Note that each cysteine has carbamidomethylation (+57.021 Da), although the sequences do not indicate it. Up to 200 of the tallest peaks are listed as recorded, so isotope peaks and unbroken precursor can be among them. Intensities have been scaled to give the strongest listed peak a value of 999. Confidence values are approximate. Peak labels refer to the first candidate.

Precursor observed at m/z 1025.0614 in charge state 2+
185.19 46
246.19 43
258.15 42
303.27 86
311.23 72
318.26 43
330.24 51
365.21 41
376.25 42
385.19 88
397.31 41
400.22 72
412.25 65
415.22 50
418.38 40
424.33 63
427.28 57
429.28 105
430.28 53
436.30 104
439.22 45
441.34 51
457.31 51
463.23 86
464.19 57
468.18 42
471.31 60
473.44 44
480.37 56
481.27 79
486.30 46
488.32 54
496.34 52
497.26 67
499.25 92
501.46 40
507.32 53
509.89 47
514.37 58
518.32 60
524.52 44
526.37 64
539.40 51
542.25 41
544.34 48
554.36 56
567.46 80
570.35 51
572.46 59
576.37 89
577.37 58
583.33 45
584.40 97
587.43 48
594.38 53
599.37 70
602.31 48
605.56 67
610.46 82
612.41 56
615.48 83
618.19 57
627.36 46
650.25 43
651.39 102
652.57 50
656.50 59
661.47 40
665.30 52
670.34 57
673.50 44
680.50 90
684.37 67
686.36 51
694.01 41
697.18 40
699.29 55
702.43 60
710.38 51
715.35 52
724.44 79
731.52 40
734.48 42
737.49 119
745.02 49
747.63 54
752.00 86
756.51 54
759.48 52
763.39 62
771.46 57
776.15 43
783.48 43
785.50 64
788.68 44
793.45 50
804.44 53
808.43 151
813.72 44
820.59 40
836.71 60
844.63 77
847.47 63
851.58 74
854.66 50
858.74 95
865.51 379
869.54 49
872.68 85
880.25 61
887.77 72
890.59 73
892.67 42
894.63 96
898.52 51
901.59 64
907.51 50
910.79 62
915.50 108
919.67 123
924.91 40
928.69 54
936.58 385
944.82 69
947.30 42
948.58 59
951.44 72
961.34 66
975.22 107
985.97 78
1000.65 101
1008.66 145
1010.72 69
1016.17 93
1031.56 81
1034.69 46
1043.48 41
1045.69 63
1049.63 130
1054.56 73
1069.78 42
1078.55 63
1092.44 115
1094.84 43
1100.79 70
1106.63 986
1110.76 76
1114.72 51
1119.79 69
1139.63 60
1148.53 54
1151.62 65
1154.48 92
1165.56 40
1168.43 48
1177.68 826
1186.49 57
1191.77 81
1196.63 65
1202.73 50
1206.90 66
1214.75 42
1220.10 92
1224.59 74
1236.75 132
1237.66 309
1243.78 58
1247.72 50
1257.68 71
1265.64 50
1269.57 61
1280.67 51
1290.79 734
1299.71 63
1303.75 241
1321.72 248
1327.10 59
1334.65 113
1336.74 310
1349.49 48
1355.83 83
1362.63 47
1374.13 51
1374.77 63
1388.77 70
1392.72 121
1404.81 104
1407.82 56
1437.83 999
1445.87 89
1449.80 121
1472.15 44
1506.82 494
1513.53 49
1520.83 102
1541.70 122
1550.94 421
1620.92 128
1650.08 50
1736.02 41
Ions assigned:
y4 480.37
y7 737.49
y8 808.43
y9 865.51
y10 936.58
y11 1049.63
y12 1106.63
y13 1177.68
y14 1290.79
y15 1437.83
y16 1550.94
y17 1650.08
b4 303.27
b5 400.22
b6 499.25
b7 612.41
b8 759.48
b9 872.68
b11 1000.65
y4-NH3 463.23
y5-NH3 576.37
y9-H2O 847.47
y11-H2O 1031.56
b6-H2O 481.27
b7-H2O 594.38
a6 471.31
a7 584.40
a8 731.52
a9 844.63
a10 915.50
precursor-H2O++ 1016.17
Potential peptides:
1. STGGPVLFLAGLAGASGLAYAR [99%]
Formula: C93H149N25O27; Calculated mass: 2048.1055 Da; Explained intensity: 36%; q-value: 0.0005; Order not fixed by the main ion series: S1-G4, S16-L18, A19-R22

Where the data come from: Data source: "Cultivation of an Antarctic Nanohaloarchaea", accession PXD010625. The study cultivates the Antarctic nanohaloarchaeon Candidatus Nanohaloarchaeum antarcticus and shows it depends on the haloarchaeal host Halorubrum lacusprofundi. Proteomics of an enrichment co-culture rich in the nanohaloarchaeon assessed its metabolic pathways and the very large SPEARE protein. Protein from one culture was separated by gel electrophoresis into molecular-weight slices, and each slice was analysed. Experimental condition: run type: fraction series; organism: Candidatus Nanohaloarchaeum antarcticus with Halorubrum lacusprofundi (enrichment co-culture); material: cells (whole cell protein extract); extract: SDS-PAGE gel slice, in-gel trypsin digest; fraction: gel slice 52-95 kDa. Digestion: trypsin. Acquisition instrument: Orbitrap Fusion Lumos. MS2 resolution: low (0.5 m/z tolerance).